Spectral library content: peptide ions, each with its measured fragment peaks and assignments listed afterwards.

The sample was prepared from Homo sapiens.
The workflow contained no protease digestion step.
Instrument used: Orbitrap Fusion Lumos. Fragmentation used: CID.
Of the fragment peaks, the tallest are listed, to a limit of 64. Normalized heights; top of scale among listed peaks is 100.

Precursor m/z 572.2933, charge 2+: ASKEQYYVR
(175.12, 3) [y1]
(178.26, 46)
(216.13, 3) [internal SK]
(269.16, 8) [b3-H2O]
(274.19, 7) [y2]
(287.17, 3) [b3]
(380.19, 3)
(398.20, 12) [b4-H2O]
(416.21, 20) [b4]
(437.25, 20) [y3]
(437.56, 2)
(467.24, 2)
(482.20, 3)
(484.74, 14) [y7-NH3++]
(493.26, 84) [y7++]
(506.72, 4)
(519.75, 3)
(526.26, 3) [b5-H2O]
(526.95, 3)
(527.77, 4) [y8-H2O++]
(531.23, 3)
(531.76, 15)
(536.77, 32) [y8++]
(539.76, 3)
(540.27, 8)
(540.33, 3)
(540.76, 9)
(541.69, 3)
(542.75, 2)
(544.27, 2) [b5]
(545.76, 8)
(546.76, 2)
(548.80, 3)
(553.75, 8)
(553.83, 4)
(553.94, 3)
(554.23, 5)
(554.43, 2)
(554.69, 8)
(554.78, 18)
(554.82, 14)
(555.14, 2)
(557.79, 2)
(563.75, 3)
(590.70, 3)
(590.77, 2)
(600.31, 34) [y4]
(602.90, 3)
(602.98, 3)
(603.28, 3)
(613.72, 2)
(618.78, 2)
(621.57, 2)
(647.38, 2)
(662.41, 3)
(692.01, 2)
(707.33, 3) [b6]
(711.35, 4) [y5-NH3]
(728.37, 63) [y5]
(832.17, 2)
(839.41, 7) [y6-H2O]
(857.41, 100) [y6]
(969.46, 11) [b8]
(985.51, 8) [y7]
Estimated probability: 0.99

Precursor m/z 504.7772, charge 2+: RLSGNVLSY
(151.08, 3)
(151.09, 3)
(165.05, 7)
(173.13, 2) [internal LS-CO]
(178.26, 12)
(182.08, 22) [y1]
(192.07, 2)
(201.12, 4) [internal LS]
(209.09, 3)
(221.09, 5)
(223.11, 4)
(235.07, 3)
(251.10, 3) [y2-H2O]
(257.14, 1)
(269.11, 62) [y2]
(281.05, 7)
(283.05, 4)
(299.06, 6)
(301.06, 5)
(351.17, 3)
(364.19, 7) [y3-H2O]
(370.72, 6) [b7++]
(382.20, 15) [y3]
(391.73, 3)
(396.72, 3)
(400.24, 3)
(404.23, 2)
(405.23, 5)
(405.73, 9) [b8-NH3++]
(414.24, 26)
(416.04, 5)
(419.75, 5)
(431.75, 4)
(445.75, 9)
(459.29, 4)
(472.77, 4)
(473.27, 4)
(480.65, 3)
(482.27, 3)
(485.21, 1)
(486.25, 4)
(486.65, 3)
(486.77, 13)
(487.13, 2)
(487.76, 2)
(489.06, 7)
(528.29, 6) [b5]
(617.32, 3)
(627.36, 41) [b6]
(700.79, 2)
(725.42, 3)
(739.36, 2) [y7]
(740.44, 100) [b7]
(765.45, 1)
(770.45, 1)
(773.43, 4)
(778.32, 3)
(788.45, 3)
(799.47, 6)
(807.44, 3)
(809.45, 6) [b8-H2O]
(827.47, 60) [b8]
(838.50, 2)
(859.44, 1)
Estimated probability: 0.98

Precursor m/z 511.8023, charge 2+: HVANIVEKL
(151.08, 14)
(164.12, 7)
(165.05, 8)
(178.26, 38)
(182.08, 30)
(201.09, 7)
(209.14, 20) [a2]
(217.08, 9)
(237.13, 36) [b2]
(240.13, 24)
(245.08, 13)
(251.07, 8)
(260.20, 9) [y2]
(267.18, 8)
(295.16, 11)
(316.11, 22)
(371.23, 10) [y3-H2O]
(389.23, 8)
(389.26, 13)
(403.71, 6)
(407.23, 22)
(412.22, 15)
(412.72, 32)
(421.23, 33)
(428.26, 8)
(429.20, 14)
(432.67, 7)
(437.75, 9)
(444.77, 9)
(453.78, 23)
(455.26, 19)
(467.69, 10)
(479.30, 12)
(480.25, 9)
(480.30, 13)
(480.70, 7)
(489.71, 52)
(493.28, 9)
(494.21, 10)
(494.75, 9)
(495.21, 17)
(495.25, 10)
(535.30, 16) [b5]
(546.77, 7)
(592.38, 8)
(593.38, 18)
(614.32, 8)
(634.37, 43) [b6]
(667.33, 7)
(686.38, 7)
(706.47, 8)
(708.34, 9)
(711.34, 9)
(728.37, 24)
(763.41, 68) [b7]
(777.50, 9)
(786.47, 88) [y7]
(821.43, 10)
(823.43, 8)
(824.43, 10)
(841.45, 100)
(856.49, 11)
(885.54, 13) [y8]
(891.50, 8) [b8]
Estimated probability: 0.99